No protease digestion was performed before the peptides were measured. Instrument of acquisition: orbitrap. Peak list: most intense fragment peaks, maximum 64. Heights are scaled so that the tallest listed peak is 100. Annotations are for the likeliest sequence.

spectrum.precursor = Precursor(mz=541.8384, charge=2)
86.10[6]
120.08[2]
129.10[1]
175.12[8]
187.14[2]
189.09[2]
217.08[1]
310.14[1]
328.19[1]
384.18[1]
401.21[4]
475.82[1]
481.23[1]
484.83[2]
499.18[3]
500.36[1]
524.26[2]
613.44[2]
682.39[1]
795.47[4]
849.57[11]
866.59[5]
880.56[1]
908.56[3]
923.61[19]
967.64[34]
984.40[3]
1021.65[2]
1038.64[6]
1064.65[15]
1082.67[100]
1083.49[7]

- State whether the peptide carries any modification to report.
  No.

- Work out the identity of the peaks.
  [(175.12, "y1 +R"), (500.36, "y4 +VLI"), (613.44, "y5 +I"), (866.59, "y7 +PR"), (967.64, "y8 +T"), (217.08, "b2 +DT"), (682.39, "b6"), (795.47, "b7 +L"), (908.56, "b8 +I"), (849.57, "y7-NH3"), (189.09, "a2"), (880.56, "a8"), (1082.67, "precursor"), (86.10, "imm(L/I)")]

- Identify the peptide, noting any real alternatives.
  DTPRIVLIR
Conf.: almost certain, 99%